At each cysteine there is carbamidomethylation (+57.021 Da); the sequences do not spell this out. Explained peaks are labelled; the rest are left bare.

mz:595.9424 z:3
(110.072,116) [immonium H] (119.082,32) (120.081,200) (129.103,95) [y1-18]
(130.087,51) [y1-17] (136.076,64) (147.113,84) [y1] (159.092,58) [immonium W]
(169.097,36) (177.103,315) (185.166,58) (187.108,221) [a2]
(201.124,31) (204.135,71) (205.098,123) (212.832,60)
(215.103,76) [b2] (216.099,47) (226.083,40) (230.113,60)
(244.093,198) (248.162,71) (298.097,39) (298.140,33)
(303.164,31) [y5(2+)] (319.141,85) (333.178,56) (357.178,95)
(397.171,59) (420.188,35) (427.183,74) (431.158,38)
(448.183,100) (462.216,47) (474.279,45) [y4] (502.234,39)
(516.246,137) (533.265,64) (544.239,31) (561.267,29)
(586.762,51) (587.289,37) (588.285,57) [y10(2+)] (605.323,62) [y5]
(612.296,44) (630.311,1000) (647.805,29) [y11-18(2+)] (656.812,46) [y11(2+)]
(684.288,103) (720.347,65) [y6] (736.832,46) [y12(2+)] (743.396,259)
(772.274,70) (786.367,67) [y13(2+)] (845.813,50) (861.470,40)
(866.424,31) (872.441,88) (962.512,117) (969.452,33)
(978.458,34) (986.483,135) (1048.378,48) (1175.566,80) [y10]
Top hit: DVVCHPTAWDMGNRK - 0.99
Modified residues: only the fixed ones
Formula: C75H116N24O23S2
Calculated mass: 1784.8087 Da
Mass error: -1.8 ppm
Explained intensity: 21%
Cleavages seen: 8 of 14
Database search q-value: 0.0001
Taxon: Danio rerio
Neutral mass: 1784.805 Da
Order not fixed by the main ion series: D1-V2, P6-W9, G12-R14

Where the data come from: Derived from Danio rerio. Experimental condition: material: gastrointestinal tract. Cleaved with trypsin. Acquired on Q Exactive HF with HCD.